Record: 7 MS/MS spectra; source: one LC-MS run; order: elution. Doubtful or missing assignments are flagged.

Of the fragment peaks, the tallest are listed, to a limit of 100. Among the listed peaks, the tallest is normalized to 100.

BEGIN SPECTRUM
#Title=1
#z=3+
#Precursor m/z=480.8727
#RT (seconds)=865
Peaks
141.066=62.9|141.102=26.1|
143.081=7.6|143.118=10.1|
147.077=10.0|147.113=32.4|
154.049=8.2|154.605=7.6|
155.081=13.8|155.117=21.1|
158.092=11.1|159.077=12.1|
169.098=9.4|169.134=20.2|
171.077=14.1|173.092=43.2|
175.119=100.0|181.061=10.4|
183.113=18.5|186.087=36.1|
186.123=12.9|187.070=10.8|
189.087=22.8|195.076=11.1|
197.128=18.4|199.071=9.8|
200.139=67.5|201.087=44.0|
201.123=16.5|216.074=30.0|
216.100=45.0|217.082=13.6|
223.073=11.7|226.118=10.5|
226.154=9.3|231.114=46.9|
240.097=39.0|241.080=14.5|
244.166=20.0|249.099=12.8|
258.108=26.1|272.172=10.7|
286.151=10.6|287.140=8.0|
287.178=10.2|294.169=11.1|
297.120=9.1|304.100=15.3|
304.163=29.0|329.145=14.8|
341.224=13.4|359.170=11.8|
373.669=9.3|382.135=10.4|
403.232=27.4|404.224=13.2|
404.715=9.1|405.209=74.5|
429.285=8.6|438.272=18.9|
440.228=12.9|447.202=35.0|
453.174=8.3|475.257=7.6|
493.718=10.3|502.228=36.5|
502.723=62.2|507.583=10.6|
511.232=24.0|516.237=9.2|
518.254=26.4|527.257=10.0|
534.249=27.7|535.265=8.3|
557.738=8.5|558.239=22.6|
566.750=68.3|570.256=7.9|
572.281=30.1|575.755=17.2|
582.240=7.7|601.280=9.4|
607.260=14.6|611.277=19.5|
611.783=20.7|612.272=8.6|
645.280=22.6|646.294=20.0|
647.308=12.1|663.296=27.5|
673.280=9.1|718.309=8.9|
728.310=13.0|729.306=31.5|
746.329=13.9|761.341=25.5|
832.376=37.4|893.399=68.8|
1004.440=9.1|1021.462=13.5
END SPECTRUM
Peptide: not identified

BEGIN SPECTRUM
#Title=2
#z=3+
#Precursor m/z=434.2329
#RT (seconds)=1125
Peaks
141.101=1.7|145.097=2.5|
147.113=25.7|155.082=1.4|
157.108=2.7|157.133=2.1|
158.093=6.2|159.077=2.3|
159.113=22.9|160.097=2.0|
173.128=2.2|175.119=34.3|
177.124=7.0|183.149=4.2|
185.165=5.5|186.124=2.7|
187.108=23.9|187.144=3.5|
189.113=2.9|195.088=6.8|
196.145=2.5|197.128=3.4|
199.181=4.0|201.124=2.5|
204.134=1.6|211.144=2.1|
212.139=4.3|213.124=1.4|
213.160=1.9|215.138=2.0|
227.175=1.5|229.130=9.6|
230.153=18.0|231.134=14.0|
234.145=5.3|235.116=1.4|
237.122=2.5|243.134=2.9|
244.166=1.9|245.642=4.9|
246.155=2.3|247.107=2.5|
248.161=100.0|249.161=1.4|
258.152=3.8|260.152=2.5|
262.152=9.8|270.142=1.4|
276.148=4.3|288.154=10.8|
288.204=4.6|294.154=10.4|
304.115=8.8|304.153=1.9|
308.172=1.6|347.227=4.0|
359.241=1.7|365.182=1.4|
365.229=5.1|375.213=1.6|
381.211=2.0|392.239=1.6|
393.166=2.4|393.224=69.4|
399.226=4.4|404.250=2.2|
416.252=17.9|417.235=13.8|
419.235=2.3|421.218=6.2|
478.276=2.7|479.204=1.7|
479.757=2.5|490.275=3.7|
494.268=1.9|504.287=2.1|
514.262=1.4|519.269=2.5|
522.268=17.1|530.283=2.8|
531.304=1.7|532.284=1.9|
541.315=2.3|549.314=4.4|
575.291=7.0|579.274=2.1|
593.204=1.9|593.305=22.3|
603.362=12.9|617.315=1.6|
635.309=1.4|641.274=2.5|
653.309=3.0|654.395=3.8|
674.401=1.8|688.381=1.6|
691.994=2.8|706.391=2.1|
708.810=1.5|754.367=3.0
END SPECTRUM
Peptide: no reliable match

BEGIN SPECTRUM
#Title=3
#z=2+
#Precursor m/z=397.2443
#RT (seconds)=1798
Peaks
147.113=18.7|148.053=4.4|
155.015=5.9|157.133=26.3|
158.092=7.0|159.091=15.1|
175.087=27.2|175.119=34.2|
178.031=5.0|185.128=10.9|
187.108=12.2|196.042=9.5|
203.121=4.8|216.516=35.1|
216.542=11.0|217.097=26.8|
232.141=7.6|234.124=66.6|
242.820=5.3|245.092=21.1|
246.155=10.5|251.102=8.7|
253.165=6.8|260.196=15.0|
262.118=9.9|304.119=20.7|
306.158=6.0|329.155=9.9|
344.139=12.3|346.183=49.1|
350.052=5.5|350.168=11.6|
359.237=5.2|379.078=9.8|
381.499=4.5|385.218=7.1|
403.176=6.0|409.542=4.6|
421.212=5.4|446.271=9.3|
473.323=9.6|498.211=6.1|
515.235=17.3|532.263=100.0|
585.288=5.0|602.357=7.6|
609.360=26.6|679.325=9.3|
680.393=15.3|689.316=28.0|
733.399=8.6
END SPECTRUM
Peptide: LASYVLK
Confidence: tentative, 50%
Assignments: 147.113 (y1 +K) | 260.196 (y2 +L) | 609.360 (y5 +SYV) | 680.393 (y6 +A) | 185.128 (b2 +LA) | 157.133 (a2)

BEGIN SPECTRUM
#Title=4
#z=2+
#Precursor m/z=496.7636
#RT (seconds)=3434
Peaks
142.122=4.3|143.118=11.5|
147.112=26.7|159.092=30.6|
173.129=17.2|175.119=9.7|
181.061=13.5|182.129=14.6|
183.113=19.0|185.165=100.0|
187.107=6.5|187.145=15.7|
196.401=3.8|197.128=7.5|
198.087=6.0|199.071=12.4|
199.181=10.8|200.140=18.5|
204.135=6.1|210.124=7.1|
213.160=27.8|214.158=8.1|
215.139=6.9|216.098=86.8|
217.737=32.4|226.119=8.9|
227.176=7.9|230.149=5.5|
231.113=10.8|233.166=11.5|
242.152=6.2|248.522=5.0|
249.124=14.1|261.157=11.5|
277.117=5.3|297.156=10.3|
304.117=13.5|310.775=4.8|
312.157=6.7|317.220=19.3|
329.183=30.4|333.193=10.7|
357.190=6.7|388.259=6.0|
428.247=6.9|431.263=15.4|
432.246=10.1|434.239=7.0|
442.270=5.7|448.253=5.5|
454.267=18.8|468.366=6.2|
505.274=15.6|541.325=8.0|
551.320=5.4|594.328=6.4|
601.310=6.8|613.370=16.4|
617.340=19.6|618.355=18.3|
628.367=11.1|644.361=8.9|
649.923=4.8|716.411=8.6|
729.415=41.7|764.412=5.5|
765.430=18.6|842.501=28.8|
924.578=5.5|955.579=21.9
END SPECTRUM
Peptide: EFVWGLNK
Confidence: good, 85%
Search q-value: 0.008; Order not shown by the fragments: G5-L6
Assignments: 147.112 (y1 +K) | 261.157 (y2 +N) | 431.263 (y4 +GL) | 617.340 (y5 +W) | 716.411 (y6 +V) | 432.246 (y7^2 +F) | 277.117 (b2 +EF) | 249.124 (a2) | 159.092 (W immonium)

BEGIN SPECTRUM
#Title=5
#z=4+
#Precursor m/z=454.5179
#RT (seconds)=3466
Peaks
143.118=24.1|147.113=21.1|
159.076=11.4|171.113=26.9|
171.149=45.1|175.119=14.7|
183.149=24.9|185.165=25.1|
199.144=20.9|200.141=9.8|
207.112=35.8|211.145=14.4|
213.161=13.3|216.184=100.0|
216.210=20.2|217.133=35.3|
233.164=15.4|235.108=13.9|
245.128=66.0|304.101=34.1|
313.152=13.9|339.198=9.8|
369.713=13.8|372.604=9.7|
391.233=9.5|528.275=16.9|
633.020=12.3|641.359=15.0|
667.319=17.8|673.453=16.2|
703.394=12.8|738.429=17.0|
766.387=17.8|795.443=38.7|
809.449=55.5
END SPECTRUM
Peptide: no reliable match

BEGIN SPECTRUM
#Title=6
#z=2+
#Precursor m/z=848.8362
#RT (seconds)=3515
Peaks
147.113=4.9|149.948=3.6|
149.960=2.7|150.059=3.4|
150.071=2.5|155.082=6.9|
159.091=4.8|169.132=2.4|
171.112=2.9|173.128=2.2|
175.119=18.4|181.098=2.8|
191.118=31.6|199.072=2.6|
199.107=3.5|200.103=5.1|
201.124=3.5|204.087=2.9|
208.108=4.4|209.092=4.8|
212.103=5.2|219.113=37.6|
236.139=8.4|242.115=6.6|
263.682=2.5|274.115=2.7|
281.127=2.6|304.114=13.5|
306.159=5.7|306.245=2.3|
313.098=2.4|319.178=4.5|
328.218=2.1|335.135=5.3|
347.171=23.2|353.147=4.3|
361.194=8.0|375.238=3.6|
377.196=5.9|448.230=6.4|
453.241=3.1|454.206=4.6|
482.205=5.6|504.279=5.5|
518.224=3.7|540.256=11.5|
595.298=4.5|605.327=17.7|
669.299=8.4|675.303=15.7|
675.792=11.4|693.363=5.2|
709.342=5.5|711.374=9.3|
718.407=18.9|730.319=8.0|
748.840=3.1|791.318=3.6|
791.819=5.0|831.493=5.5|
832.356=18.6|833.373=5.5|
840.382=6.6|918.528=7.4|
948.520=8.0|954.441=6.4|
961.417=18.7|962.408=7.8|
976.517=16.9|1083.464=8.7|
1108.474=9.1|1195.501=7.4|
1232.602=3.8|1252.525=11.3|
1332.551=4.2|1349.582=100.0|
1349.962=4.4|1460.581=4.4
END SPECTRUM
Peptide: no confident match
Seems to contain ions of: FAQPGSFEYEYAMR [z=2] - 175.119 (y1) | 219.113 (b2) | 306.159 (y2) | 347.171 (b3) | 377.196 (y3) | 540.256 (y4) | 669.299 (y5) | 1108.474 (y8) | 1195.501 (y9) | 1252.525 (y10) | 1349.582 (y11)

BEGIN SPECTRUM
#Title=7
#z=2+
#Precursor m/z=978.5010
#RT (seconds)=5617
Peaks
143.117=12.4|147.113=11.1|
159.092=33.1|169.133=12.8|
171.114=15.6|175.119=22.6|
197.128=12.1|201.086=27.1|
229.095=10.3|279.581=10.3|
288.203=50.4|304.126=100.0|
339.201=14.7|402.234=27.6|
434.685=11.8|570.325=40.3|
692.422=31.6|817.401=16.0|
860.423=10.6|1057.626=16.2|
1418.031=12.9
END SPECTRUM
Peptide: unknown

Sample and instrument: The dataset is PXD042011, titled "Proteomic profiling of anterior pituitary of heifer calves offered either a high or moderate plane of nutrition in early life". Origin (species): Bos taurus. Sample conditions: material: anterior pituitary; time: 21 weeks of age. Peptides were produced with trypsin as the protease. Mass spectrometer: Q Exactive HF. Fragmentation method: HCD.